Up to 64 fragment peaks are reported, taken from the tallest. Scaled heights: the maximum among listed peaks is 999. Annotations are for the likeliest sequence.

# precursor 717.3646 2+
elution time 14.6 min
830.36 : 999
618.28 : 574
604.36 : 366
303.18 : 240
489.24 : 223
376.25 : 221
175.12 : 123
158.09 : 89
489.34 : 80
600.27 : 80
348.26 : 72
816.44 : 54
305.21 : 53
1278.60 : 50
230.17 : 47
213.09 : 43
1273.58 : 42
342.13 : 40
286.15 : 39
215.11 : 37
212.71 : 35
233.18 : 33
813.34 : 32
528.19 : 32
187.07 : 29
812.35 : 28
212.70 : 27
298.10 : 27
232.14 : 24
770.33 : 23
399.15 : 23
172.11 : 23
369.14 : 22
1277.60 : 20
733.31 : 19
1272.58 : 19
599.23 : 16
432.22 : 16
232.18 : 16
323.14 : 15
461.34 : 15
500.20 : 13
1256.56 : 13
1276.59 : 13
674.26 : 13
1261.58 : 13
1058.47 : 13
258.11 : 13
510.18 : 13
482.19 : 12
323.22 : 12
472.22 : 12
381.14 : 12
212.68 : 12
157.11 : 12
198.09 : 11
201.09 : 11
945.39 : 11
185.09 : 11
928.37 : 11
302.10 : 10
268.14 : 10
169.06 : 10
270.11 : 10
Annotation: 830.36 y8; 618.28 y6; 604.36 b3; 303.18 y3; 489.24 y5; 376.25 b1; 175.12 y1; 158.09 y1-NH3; 489.34 b2; 600.27 y6-H2O; 348.26 a1; 816.44 b5; 305.21 tag ion; 213.09 internal-DP; 342.13 internal-PDE; 286.15 y3-NH3; 215.11 y2-NH3; 813.34 y8-NH3; 528.19 internal-PDEGE; 187.07 internal-EG; 812.35 y8-H2O; 232.14 y2; 399.15 internal-PDEG; 733.31 y7; 599.23 internal-PDEGEA; 432.22 y4; 461.34 a2; 1058.47 y10; 258.11 internal-GEA; 472.22 y5-NH3; 157.11 y1-H2O; 201.09 internal-EA; 945.39 y9; 185.09 internal-DP-CO; 928.37 y9-NH3; 302.10 internal-DEG; 169.06 internal-EG-H2O
Putative peptide: (tmtpro)-AIDPDEGEAGR
Chance of being right: 0.99
Close rivals: none close
Modified residues: a TMTpro tag on the N-terminus; Elemental formula: C53[13C]7H97N15[15N]2O23; Bonds covered: 10 of 10; Protein: Cadherin EGF LAG seven-pass G-type receptor 2 (Celsr2, A6HV01); Position in protein: 205-215; Protein's organism: Rattus norvegicus

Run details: The sample comes from Rattus norvegicus. Digestion enzyme: trypsin. The measurements used Orbitrap Fusion as the mass spectrometer and HCD for fragmentation.